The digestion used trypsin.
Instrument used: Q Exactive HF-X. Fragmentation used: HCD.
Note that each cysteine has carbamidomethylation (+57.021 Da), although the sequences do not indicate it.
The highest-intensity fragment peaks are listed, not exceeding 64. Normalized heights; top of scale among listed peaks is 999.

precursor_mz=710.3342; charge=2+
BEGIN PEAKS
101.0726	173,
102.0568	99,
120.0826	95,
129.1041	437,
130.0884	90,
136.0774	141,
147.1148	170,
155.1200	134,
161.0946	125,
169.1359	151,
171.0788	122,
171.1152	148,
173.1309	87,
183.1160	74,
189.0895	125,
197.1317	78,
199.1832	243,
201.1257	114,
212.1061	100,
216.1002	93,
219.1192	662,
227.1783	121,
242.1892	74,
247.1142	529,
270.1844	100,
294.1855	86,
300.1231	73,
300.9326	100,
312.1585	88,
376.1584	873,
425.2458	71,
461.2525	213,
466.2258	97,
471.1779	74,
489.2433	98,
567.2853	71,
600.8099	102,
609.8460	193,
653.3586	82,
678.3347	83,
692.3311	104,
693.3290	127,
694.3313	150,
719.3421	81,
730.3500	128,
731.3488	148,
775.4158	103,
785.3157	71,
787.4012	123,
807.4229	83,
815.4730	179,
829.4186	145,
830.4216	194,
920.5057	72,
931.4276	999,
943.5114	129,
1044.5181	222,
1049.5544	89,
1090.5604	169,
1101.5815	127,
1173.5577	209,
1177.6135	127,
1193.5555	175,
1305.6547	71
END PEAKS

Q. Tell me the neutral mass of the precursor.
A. 1418.654 Da, calculated as (m/z − 1.00728) × 2.

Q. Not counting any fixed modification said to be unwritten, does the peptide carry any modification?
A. Yes. Modification(s): oxidation on M1.

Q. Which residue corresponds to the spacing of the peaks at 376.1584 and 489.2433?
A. It works out to 113.0849, which fits leucine or isoleucine (L/I) (residue mass 113.0841).

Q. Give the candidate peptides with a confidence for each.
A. M[+15.9949]VEIPDEEWQK 99%

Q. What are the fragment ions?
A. 101.0726 immonium Q, 102.0568 immonium E, 129.1041 y1-18, 130.0884 y1-17, 147.1148 y1, 183.1160 b2-64, 219.1192 a2, 247.1142 b2, 312.1585 b3-64, 376.1584 b3, 425.2458 b4-64, 461.2525 y3, 471.1779 PDEE internal, 489.2433 b4, 678.3347 precursor-64(2+), 719.3421 y5, 785.3157 PDEEWQ internal, 931.4276 y7, 1044.5181 y8, 1173.5577 y9

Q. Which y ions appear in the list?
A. y1, y3, y5, y7, y8 and y9.